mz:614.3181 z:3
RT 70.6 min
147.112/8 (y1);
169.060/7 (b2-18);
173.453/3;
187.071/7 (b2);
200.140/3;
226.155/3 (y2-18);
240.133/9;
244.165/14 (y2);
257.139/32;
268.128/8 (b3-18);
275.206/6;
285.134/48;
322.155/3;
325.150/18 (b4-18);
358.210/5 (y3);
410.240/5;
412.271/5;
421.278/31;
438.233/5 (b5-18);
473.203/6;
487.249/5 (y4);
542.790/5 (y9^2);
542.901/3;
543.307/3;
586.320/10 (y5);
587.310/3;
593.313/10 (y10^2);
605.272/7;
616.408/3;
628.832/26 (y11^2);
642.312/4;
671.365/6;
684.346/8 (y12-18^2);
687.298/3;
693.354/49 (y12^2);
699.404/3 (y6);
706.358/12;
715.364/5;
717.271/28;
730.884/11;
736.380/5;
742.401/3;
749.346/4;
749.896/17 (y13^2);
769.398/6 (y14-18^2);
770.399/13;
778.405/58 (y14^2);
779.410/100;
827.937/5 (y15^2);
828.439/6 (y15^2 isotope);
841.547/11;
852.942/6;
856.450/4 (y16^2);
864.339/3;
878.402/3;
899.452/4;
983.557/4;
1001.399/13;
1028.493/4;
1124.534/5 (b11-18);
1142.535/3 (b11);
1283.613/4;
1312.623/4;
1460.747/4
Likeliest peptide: EGVGLEATRNDIVENPK (prob. 0.99)
Elemental formula: C77H129N23O29; Monoisotopic mass: 1839.9327 Da; Explained intensity: 41%; Cleavages seen: 14 of 16; Precursor neutral mass: 1839.932 Da; Stretches of unproven order: R9-D11

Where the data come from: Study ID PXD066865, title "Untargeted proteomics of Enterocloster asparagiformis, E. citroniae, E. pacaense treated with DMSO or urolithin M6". Experimental condition: material: cell lysate; treatment: vehicle (DMSO); time: 4 h. Enzymatic digestion was performed using trypsin. The measurements were made on Orbitrap Fusion.